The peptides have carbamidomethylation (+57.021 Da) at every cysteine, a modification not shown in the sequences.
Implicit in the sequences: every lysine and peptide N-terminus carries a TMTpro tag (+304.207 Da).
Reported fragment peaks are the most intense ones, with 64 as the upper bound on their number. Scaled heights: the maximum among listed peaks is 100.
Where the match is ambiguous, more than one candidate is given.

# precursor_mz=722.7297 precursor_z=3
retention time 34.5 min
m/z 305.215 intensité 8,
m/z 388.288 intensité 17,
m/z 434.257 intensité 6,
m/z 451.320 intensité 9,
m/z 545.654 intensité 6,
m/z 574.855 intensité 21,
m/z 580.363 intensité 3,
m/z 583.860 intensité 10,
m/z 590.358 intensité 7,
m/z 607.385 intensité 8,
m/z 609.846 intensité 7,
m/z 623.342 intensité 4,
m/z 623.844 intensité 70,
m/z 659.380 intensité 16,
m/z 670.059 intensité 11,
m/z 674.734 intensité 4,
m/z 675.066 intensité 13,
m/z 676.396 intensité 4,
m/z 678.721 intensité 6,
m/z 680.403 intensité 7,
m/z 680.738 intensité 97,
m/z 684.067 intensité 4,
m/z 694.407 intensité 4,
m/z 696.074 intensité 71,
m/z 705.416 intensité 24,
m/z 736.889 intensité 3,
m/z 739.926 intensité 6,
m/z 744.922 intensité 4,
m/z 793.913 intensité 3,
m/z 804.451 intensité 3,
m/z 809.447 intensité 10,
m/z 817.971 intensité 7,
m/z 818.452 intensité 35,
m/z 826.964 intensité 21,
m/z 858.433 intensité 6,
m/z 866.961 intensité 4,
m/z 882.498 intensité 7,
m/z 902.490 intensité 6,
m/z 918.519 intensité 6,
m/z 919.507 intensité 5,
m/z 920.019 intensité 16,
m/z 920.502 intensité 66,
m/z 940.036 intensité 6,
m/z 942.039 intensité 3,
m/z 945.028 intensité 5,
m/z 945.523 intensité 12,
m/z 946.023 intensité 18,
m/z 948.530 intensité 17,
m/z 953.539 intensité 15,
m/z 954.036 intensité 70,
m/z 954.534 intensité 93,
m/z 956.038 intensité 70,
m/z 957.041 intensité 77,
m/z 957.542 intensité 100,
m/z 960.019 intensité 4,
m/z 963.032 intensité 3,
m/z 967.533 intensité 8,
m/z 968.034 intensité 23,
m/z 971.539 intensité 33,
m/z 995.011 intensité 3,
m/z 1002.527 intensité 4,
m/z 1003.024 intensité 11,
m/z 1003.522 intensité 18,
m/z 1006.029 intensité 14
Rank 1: ERS[+79.9663]GKPENEK
Probability: 99%
Alternative assignments: none close
Formula: C71[13C]21H156N19[15N]6O31P | Calculated mass: 2165.1663 Da | Mass error: +0.4 ppm | Bonds covered: 7 of 9 | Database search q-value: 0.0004 | Source protein: Eukaryotic translation initiation factor 3 subunit A (PF3D7_1212700, Q8I5S6) | Protein positions: 1240-1249 | Organism: Plasmodium falciparum
Identified fragments: 305.215 intact tag, 434.257 b1, 451.320 y1, 574.855 b5-H3PO4++, 580.363 y2, 590.358 b2, 623.844 b5++, 659.380 b3-H3PO4, 676.396 y3-H2O, 694.407 y3, 705.416 y7++, 736.889 b7++, 739.926 y8-H3PO4++, 744.922 b8-H3PO4++, 793.913 b8++, 809.447 b9-H3PO4++, 817.971 y9-H3PO4++, 858.433 b9++, 866.961 y9++, 902.490 y5-H2O, 920.502 y5

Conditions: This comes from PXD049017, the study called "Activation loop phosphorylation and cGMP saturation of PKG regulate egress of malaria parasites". Organism of origin: Plasmodium falciparum 3D7. Sample conditions: strain: 3D7; material: schizonts; treatment: compound 2 for 2 h then washout for 15 min; extract: phosphopeptides (SMOAC TiO2 and Fe-NTA), high pH reversed-phase fraction; tmt mix: PKG-GFP control, pkg T695A and pkg T695E lines (rapamycin treated), 3 biological x 2 technical replicates; fraction: 4. Protease for the digest: trypsin. The spectra come from Orbitrap Eclipse, and fragmentation was by CID.